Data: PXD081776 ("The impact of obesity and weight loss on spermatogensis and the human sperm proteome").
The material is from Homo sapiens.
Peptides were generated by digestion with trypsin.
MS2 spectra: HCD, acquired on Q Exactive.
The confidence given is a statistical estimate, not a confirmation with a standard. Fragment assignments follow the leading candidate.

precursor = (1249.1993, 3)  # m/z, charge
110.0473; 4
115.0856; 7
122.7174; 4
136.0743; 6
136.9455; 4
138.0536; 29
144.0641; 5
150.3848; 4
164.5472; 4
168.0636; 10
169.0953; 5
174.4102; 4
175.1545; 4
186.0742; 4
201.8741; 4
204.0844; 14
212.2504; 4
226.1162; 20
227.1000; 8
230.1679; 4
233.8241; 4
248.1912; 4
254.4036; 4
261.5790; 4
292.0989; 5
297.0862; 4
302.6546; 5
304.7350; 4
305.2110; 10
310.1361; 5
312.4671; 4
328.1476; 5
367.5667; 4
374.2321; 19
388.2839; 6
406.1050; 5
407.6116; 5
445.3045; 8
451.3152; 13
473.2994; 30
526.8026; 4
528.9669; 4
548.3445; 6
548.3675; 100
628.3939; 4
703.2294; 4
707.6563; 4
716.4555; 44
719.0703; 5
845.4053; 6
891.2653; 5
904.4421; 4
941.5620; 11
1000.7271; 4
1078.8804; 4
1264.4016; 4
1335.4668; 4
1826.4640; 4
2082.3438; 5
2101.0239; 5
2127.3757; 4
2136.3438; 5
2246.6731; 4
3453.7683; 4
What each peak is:
451.3152,y1+
548.3675,y2+
716.4555,y4+
941.5620,y6+
473.2994,b2-H3PO4+
845.4053,b5-H3PO4+
328.1476,internal-PET
136.0743,Y immonium
Likeliest peptide: [TMTpro]-S[Phospho]VPC[Carbamidomethyl]DSNEANEM[Oxidation]M[Oxidation]PETSSGYSDPQPAPK[TMTpro] [55%]
Measured neutral mass: 3744.576 Da